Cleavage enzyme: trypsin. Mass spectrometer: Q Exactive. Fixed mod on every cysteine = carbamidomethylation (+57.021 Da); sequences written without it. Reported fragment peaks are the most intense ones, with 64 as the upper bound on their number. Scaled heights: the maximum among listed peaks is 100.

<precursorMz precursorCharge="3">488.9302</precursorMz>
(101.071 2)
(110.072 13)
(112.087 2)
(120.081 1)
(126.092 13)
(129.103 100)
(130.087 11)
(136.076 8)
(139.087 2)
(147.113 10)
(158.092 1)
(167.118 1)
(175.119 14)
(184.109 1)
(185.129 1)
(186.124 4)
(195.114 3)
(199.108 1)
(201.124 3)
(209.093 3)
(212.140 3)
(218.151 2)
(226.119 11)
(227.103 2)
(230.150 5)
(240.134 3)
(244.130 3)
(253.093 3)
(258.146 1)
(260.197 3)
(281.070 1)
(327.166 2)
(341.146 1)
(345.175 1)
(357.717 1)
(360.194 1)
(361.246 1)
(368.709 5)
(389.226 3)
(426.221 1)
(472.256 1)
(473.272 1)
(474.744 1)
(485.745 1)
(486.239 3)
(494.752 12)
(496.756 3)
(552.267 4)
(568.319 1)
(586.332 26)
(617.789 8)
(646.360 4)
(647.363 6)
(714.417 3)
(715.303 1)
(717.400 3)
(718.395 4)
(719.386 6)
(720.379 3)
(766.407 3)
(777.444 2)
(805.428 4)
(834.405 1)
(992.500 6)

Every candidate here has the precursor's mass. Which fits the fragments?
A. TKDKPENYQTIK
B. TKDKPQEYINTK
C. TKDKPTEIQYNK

A, that is, TKDKPENYQTIK. Number of matched b and y ions: 9 for A, 6 for B and 7 for C.

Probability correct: 0.99
Ion assignments:
101.071,immonium Q
129.103,y(1)-H2O
130.087,y(1)-NH3
136.076,immonium Y
147.113,y(1)
212.140,b(2)-H2O
230.150,b(2)
260.197,y(2)
327.166,b(3)-H2O
345.175,b(3)
361.246,y(3)
473.272,b(4)
496.756,y(8)²⁺
766.407,y(6)
992.500,y(8)